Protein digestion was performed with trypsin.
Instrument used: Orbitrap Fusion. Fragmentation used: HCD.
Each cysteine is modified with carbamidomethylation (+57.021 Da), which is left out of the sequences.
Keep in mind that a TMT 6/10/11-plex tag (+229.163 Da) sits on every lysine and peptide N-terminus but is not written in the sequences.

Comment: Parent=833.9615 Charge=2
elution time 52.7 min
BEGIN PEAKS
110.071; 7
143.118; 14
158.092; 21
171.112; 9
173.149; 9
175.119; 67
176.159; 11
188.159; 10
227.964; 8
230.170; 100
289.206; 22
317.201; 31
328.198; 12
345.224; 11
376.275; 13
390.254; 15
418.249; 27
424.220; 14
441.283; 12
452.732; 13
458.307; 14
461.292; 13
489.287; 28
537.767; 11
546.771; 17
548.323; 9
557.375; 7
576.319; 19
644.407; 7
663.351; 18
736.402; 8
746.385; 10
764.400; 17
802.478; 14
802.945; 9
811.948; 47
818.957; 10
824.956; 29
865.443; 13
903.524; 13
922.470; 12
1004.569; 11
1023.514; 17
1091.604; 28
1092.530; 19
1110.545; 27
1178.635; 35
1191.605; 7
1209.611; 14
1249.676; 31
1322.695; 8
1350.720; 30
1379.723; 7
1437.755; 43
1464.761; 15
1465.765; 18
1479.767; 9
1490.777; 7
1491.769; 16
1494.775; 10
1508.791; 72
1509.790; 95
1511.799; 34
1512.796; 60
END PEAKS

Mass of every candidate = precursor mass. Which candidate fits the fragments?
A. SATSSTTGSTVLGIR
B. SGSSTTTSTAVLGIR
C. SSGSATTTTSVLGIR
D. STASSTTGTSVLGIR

Selected: D, STASSTTGTSVLGIR.

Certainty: confident, 99%
Labelled peaks: {"230.170": "intact tag", "175.119": "y1", "1178.635": "y12", "1249.676": "y13", "317.201": "b1", "1350.720": "y14", "824.956": "precursor-H2O^2", "1091.604": "y11", "489.287": "b3", "418.249": "b2", "1110.545": "b10", "289.206": "a1", "158.092": "y1-NH3", "576.319": "b4", "1092.530": "b10-H2O", "663.351": "b5", "764.400": "b6", "1023.514": "b9", "390.254": "a2", "458.307": "y4", "802.478": "y8", "1209.611": "b11", "143.118": "internal-LG-CO", "865.443": "b7", "903.524": "y9", "461.292": "a3", "328.198": "y3-NH3", "922.470": "b8", "441.283": "y4-NH3", "345.224": "y3", "1004.569": "y10", "746.385": "b6-H2O", "171.112": "internal-LG", "548.323": "a4", "1322.695": "b12", "736.402": "a6", "1191.605": "b11-H2O", "557.375": "y5", "1379.723": "b13", "644.407": "y6"}